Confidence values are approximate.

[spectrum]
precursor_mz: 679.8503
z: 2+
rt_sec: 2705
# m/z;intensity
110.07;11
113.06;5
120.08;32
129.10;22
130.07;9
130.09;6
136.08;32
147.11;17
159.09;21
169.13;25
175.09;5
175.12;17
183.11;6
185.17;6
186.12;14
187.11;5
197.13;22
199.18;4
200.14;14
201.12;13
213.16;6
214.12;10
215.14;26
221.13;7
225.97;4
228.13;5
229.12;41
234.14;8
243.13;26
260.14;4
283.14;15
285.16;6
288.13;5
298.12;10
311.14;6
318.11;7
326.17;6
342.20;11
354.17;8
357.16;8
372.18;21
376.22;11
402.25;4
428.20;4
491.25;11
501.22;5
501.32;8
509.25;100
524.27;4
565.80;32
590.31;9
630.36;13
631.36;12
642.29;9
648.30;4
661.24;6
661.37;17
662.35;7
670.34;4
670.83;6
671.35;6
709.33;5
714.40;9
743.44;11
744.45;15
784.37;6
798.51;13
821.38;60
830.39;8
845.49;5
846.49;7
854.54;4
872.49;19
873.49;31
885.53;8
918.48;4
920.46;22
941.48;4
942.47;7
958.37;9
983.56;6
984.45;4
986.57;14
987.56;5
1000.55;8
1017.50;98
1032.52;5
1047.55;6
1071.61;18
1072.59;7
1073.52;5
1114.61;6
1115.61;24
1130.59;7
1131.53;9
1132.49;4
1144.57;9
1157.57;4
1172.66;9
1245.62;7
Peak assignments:
m/z 129.10: y1-H2O
m/z 130.09: y1-NH3
m/z 147.11: y1
m/z 201.12: a2
m/z 229.12: b2
m/z 234.14: y2
m/z 326.17: int(DLP)
m/z 342.20: b3
m/z 357.16: int(PVC(+57.02))
m/z 376.22: y4
m/z 428.20: int(PVC(+57.02)A)
m/z 491.25: y5
m/z 509.25: y10++
m/z 565.80: y11++
m/z 590.31: y6
m/z 642.29: int(PVC(+57.02)AVD)
m/z 671.35: precursor-NH3++
m/z 821.38: y8
m/z 920.46: y9
m/z 1017.50: y10
m/z 1130.59: y11
m/z 1245.62: y12
First choice: LDLPVC(+57.02)AVDAASK
Assignment confidence: 99%
Close rivals: none close
Molecular formula: C58H99N15O20S | Precursor mass error: -3.8 ppm | Intensity explained: 39% | Bond coverage: 10 of 12 | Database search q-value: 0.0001 | Residues the ladder does not order: C6-A7
Probable co-eluting peptide: LEEIEIEVVQR (2+), giving y1 175.12, b2 243.13, b3 372.18, y3 402.25, y5 630.36, y6 743.44, y7 872.49, y9 1114.61

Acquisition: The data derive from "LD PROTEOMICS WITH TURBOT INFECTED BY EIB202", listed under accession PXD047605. Organism: Scophthalmus maximus. Recorded for this sample: material: liver lipid droplets; time: 48 hours post-injection; treatment: PBS injection (control). The enzyme used for digestion was trypsin. Mass spectrometer Q Exactive HF, fragmentation HCD.